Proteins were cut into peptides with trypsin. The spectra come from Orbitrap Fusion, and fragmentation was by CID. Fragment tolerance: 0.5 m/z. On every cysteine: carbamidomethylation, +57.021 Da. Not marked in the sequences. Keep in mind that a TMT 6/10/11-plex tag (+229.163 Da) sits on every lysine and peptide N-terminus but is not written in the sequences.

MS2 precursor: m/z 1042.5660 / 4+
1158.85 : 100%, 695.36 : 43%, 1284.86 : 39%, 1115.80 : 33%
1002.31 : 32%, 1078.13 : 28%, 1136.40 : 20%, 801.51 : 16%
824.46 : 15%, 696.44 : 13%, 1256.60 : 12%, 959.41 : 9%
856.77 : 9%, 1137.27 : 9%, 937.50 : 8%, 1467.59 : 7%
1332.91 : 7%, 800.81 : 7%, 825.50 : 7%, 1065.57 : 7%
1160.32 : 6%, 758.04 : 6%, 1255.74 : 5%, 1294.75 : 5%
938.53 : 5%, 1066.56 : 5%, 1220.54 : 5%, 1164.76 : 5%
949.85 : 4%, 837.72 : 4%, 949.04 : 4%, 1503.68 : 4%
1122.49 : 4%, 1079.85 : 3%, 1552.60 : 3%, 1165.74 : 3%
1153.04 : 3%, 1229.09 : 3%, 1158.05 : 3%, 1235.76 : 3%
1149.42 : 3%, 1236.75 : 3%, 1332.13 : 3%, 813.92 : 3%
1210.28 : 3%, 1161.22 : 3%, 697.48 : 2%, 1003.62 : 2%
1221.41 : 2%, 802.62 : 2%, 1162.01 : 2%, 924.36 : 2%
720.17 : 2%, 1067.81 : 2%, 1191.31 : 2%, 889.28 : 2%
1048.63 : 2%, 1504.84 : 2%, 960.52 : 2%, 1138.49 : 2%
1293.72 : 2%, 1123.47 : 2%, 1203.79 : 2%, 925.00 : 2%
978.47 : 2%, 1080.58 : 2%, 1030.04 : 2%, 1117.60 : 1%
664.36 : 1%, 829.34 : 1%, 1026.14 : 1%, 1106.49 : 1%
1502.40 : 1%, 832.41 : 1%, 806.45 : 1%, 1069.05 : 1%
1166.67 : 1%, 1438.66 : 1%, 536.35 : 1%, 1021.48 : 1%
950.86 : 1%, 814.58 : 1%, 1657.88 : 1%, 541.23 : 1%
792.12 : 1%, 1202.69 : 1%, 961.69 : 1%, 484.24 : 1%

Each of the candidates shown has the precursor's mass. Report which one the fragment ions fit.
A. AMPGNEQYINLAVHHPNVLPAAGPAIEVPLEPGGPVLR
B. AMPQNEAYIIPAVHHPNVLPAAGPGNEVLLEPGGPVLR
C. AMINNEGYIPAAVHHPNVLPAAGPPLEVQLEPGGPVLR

C; AMINNEGYIPAAVHHPNVLPAAGPPLEVQLEPGGPVLR. Per candidate, the matched b and y ions number 17 for A, 17 for B and 36 for C.

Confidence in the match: very strong
Annotation: 695.36 -> y7, 696.44 -> y7 isotope, 824.46 -> y8, 825.50 -> y8 isotope, 856.77 -> b23+++, 937.50 -> y9, 938.53 -> y9 isotope, 949.04 -> y19++, 959.41 -> b7, 960.52 -> b7 isotope, 1002.31 -> b27+++, 1065.57 -> y10, 1066.56 -> y10 isotope, 1122.49 -> b8, 1123.47 -> b8 isotope, 1136.40 -> b19++, 1164.76 -> y11, 1165.74 -> y11 isotope, 1229.09 -> y24++, 1255.74 -> b22++, 1332.91 -> b24++, 1503.68 -> y14, 1504.84 -> y14 isotope